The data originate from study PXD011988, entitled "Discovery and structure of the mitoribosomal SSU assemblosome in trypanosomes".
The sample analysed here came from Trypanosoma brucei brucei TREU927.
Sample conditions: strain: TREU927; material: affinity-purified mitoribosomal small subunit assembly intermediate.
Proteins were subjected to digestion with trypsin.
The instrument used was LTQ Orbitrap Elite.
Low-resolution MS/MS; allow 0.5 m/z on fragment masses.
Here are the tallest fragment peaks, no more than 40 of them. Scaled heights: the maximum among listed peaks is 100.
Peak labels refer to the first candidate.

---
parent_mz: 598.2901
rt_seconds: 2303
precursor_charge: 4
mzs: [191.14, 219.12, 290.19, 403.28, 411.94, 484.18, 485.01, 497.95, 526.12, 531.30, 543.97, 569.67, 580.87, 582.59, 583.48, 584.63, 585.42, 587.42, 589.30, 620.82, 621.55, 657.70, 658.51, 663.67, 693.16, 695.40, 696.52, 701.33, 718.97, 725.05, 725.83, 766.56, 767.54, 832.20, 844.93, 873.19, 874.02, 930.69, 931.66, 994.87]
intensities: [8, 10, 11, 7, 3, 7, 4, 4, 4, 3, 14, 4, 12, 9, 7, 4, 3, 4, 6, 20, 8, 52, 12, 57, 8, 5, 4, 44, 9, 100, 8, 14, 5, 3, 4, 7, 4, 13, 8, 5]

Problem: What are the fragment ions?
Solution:
* 191.14 = a2
* 219.12 = b2
* 290.19 = b3
* 582.59 = y15^3+
* 620.82 = y16^3+
* 657.70 = b18^3+
* 663.67 = y17^3+
* 693.16 = y11^2+
* 701.33 = y18^3+
* 718.97 = y19-18^3+
* 725.05 = y19^3+
* 766.56 = y12^2+
* 873.19 = y15^2+
* 930.69 = y16^2+

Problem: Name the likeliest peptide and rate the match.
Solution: AFALQDGGVFFTHPSHEQVM(ox)R (prob. 0.98)

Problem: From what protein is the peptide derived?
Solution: Uncharacterized protein (Tb11.01.1840, Q383S1), residues 89 to 109.

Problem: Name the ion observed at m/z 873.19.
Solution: m/z 873.19 is due to y15^2+, that is, the last 15 residues (GGVFFTHPSHEQVMR), charge 2+.